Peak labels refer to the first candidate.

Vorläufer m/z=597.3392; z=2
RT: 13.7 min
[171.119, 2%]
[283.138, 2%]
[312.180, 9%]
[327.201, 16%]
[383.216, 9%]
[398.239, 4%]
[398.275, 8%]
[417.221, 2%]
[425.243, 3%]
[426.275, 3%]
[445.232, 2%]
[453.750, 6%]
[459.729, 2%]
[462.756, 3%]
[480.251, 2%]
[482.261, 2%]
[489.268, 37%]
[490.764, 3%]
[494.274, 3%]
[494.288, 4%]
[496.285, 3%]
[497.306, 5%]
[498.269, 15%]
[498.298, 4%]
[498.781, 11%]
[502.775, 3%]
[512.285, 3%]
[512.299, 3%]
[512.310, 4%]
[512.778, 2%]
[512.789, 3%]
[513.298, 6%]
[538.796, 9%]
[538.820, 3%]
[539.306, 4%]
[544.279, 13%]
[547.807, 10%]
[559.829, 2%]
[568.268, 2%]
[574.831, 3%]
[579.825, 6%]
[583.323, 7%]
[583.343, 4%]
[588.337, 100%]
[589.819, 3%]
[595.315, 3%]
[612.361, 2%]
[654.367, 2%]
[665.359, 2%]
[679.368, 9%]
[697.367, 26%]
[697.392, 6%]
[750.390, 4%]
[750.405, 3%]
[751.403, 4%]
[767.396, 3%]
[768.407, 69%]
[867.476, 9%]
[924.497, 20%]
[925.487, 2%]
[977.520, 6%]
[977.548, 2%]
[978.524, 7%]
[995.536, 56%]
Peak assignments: -
Rank 1: not identified
Neutral mass: 1192.664 Da

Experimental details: Species of origin: Bos taurus. Conditions of this sample: material: feces; setting: rewilded free-ranging herd, forest and coastal foraging; extract: microbial cell protein, in-gel tryptic digest. The digest was prepared with trypsin. The instrument in this experiment was timsTOF Pro.